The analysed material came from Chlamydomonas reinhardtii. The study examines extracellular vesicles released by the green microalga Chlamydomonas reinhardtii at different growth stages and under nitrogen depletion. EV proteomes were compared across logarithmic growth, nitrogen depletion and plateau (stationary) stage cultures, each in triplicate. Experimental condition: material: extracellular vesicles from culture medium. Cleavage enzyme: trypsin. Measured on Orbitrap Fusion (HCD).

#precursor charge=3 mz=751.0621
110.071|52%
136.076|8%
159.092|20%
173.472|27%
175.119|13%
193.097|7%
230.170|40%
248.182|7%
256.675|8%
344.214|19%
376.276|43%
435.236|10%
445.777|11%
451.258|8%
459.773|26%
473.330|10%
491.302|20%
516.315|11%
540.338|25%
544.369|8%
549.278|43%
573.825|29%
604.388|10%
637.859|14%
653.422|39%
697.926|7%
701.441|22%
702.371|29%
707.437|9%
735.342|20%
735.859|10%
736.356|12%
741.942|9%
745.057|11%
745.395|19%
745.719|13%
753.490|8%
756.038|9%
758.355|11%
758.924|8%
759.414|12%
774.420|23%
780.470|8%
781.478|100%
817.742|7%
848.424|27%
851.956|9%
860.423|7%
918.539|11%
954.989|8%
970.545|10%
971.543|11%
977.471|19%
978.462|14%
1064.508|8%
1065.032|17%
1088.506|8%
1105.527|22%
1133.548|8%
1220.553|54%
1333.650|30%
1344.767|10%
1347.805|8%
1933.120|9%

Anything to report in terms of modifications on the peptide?
Yes, the peptide is modified: a TMT 6/10/11-plex tag on the N-terminus.

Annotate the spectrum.
175.12 is y1 +R, 435.24 is y3 +PY, 549.28 is y4 +N, 735.34 is y6 +AD, 848.42 is y7 +L, 977.47 is y8 +E, 1105.53 is y9 +Q, 1220.55 is y10 +D, 1333.65 is y11 +L, 735.86 is y12^2+ +H, 344.21 is b1 +[TMT6plex]-N, 540.34 is b3 +PV, 653.42 is b4 +L, 781.48 is b5 +Q, 918.54 is b6 +H, 459.77 is b6^2+, 516.32 is b7^2+ +L, 573.83 is b8^2+ +D, 637.86 is b9^2+ +Q, 702.37 is b10^2+ +E, 758.92 is b11^2+ +L, 851.96 is b13^2+ +AD, 1088.51 is y9-NH3, 451.26 is b6-NH3^2+, 745.06 is p-H2O^3+, 745.40 is p-NH3^3+, 110.07 is immonium H, 136.08 is immonium Y, 230.17 is intact tag, 736.36 is y12^2+ isotope

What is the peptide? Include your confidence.
[TMT6plex]-NPVLQHLDQELADNPYR 99%